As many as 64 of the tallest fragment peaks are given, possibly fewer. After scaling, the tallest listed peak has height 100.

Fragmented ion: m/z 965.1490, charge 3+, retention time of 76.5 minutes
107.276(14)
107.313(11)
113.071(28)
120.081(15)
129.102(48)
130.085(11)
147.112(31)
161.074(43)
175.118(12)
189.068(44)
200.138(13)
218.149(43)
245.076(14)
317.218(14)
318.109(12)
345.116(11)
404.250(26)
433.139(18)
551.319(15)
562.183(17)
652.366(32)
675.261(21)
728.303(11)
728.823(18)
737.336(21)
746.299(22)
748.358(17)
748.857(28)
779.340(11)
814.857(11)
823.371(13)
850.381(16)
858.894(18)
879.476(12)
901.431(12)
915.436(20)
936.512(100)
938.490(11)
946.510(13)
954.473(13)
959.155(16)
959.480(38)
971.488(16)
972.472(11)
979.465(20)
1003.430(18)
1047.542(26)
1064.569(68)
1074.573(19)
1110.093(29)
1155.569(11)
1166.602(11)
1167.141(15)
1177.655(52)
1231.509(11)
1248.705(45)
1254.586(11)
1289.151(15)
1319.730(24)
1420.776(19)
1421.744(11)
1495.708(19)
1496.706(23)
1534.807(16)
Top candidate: GMEDELAKENNKNTAALQGNITFSVAK (confidence 99%)
PTMs: none
Calculated monoisotopic mass: 2892.4287 Da
Protein: 33 kDa subunit of oxygen evolving system of photosystem II (AXG93_4295s1910, A0A176WD99)
Measured neutral mass: 2892.425 Da
Assigned peaks: 120.081 (imm F); 129.102 (y1-H2O); 130.085 (y1-NH3); 147.112 (y1); 161.074 (a2); 189.068 (b2); 200.138 (y2-H2O); 218.149 (y2); 245.076 (int. ED); 317.218 (y3); 318.109 (b3); 404.250 (y4); 433.139 (b4); 551.319 (y5); 562.183 (b5); 652.366 (y6); 675.261 (b6); 728.823 (b13-NH3^2+); 737.336 (b13^2+); 746.299 (b7); 779.340 (b14-NH3^2+); 814.857 (b15-NH3^2+); 823.371 (b15^2+); 850.381 (b16-NH3^2+); 858.894 (b16^2+); 915.436 (b17^2+); 936.512 (y9); 959.155 (p-H2O^3+); 959.480 (p-NH3^3+); 979.465 (b18^2+); 1003.430 (b9); 1047.542 (y10-NH3); 1064.569 (y10); 1074.573 (y20^2+); 1110.093 (y21^2+); 1177.655 (y11); 1231.509 (b11); 1248.705 (y12); 1319.730 (y13); 1420.776 (y14); 1534.807 (y15)

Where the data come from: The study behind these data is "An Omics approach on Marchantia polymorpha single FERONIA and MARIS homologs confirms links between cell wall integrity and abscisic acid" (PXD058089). Material from Marchantia polymorpha was analysed. Sample conditions: run type: fraction series; material: thallus with rhizoids; pooled conditions: Tak-1, Tak-2, Mpfer-1, Mpmri-1; extract: strong cation exchange fractionation; fraction: SCX fraction 7. Protease used: trypsin. MS/MS on Q Exactive Plus, fragmentation by HCD.